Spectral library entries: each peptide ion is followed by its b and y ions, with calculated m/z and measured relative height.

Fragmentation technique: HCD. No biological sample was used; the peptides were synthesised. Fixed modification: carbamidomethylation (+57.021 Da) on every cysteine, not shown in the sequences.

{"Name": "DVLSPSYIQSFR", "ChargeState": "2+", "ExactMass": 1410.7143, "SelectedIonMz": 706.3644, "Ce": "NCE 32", "msms": {"1197.626": [12, "y10"], "1084.542": [43, "y9"], "997.510": [100, "y8"], "900.457": [17, "y7"], "813.425": [12, "y6"], "650.362": [13, "y5"], "542.775": [6, "y9^2+"], "537.278": [13, "y4"], "499.259": [41, "y8^2+"], "415.219": [12, "b4"], "409.219": [7, "y3"], "328.187": [29, "b3"], "322.187": [2, "y2"], "215.103": [55, "b2"], "175.119": [4, "y1"]}}

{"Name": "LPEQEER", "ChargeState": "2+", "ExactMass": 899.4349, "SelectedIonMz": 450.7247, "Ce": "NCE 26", "msms": {"787.358": [18, "y6"], "690.305": [16, "y5"], "561.263": [9, "y4"], "433.204": [3, "y3"], "394.183": [100, "y6^2+"], "304.162": [4, "y2"], "211.144": [3, "b2"], "175.119": [2, "y1"]}}

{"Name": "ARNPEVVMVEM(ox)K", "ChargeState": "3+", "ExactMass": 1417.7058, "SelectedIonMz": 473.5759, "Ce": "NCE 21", "msms": {"897.461": [7, "b8"], "851.437": [22, "y7"], "766.421": [33, "b7"], "752.368": [50, "y6"], "667.352": [96, "b6"], "653.300": [100, "y5"], "568.284": [62, "b5"], "539.270": [2, "y9^2+"], "522.259": [54, "y4"], "498.768": [1, "b9^2+"], "449.234": [8, "b8^2+"], "426.222": [4, "y7^2+"], "423.191": [15, "y3"], "383.714": [23, "b7^2+"], "376.688": [31, "y6^2+"], "342.188": [11, "b3"], "334.180": [29, "b6^2+"], "327.153": [20, "y5^2+"], "294.148": [7, "y2"], "284.646": [29, "b5^2+"], "261.633": [4, "y4^2+"], "147.113": [2, "y1"]}}

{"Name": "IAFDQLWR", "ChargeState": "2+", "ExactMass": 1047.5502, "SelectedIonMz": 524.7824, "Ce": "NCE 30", "msms": {"935.473": [59, "y7"], "864.436": [100, "y6"], "717.368": [37, "y5"], "602.341": [27, "y4"], "474.282": [14, "y3"], "447.224": [2, "b4"], "432.722": [10, "y6^2+"], "361.198": [12, "y2"], "185.128": [40, "b2"], "175.119": [12, "y1"]}}

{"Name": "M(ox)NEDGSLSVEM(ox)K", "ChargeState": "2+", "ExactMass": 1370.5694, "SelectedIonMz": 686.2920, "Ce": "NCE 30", "msms": {"1224.541": [15, "y11"], "1110.498": [73, "y10"], "981.456": [100, "y9"], "949.393": [6, "b9"], "866.429": [83, "y8"], "850.325": [6, "b8"], "809.407": [17, "y7"], "722.375": [35, "y6"], "609.291": [88, "y5"], "522.259": [35, "y4"], "506.155": [21, "b4"], "423.191": [58, "y3"], "391.128": [60, "b3"], "294.148": [52, "y2"], "262.086": [100, "b2"], "147.113": [27, "y1"]}}

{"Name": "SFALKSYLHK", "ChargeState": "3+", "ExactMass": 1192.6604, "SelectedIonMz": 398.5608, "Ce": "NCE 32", "msms": {"888.530": [7, "y7"], "775.446": [63, "y6"], "647.351": [100, "y5"], "634.356": [5, "b6"], "560.319": [19, "y4"], "553.821": [5, "y9^2+"], "547.324": [2, "b5"], "480.287": [41, "y8^2+"], "444.769": [19, "y7^2+"], "419.229": [1, "b4"], "399.213": [3, "b7^2+"], "397.256": [20, "y3"], "388.227": [33, "y6^2+"], "324.179": [3, "y5^2+"], "306.145": [11, "b3"], "284.172": [60, "y2"], "235.108": [37, "b2"], "147.113": [65, "y1"]}}

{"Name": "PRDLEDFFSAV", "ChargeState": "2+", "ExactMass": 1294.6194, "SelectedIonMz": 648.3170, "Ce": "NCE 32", "msms": {"1178.548": [12, "b10"], "1107.510": [18, "b9"], "1020.479": [39, "b8"], "873.410": [100, "b7"], "726.342": [89, "b6"], "611.315": [17, "b5"], "589.777": [2, "b10^2+"], "554.259": [11, "b9^2+"], "510.743": [4, "b8^2+"], "482.272": [4, "b4"], "437.209": [12, "b7^2+"], "369.188": [3, "b3"], "363.674": [17, "b6^2+"], "276.155": [9, "y3"], "254.161": [3, "b2"], "189.123": [31, "y2"], "118.086": [20, "y1"]}}